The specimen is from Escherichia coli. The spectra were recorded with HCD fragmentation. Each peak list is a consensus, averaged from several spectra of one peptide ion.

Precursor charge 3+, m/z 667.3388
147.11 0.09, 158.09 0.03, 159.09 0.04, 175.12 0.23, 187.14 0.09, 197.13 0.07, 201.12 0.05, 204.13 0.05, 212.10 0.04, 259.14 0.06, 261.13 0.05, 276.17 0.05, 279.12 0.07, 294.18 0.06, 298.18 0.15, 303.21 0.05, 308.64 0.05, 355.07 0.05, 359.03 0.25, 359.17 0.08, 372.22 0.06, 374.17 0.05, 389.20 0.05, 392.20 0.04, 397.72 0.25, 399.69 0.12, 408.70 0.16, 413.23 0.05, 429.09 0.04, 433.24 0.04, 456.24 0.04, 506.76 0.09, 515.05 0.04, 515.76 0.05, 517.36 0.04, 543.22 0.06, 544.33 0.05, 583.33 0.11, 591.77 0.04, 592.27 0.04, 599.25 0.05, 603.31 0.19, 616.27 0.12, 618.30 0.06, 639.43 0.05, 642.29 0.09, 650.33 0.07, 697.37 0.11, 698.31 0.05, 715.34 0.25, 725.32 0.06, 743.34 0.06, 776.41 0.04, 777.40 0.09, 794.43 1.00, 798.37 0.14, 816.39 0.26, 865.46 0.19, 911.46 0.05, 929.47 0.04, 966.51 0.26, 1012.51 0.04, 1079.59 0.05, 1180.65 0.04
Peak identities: 175.12 = y1 +R, 276.17 = y2 +T, 413.23 = y3 +H, 583.33 = y5 +GL, 697.37 = y6 +N, 794.43 = y7 +P, 397.72 = y7++, 865.46 = y8 +A, 433.24 = y8++, 966.51 = y9 +T, 1079.59 = y10 +I, 1180.65 = y11 +T, 158.09 = y1-NH3, 259.14 = y2-NH3, 776.41 = y7-H2O, 777.40 = y7-NH3, 389.20 = y7-NH3++, 201.12 = int. VT, 212.10 = int. PN
Sequences that fit:
* M(cam)FQQEVTITAPNGLHTR - 45%
* MFQQE(cam)VTITAPNGLHTR - 30%
* (cam)-MFQQEVTITAPNGLHTR - 20%
Protein: Phosphocarrier protein HPr (ptsH, P0AA04)
Location: 1-17
Taxon: Escherichia coli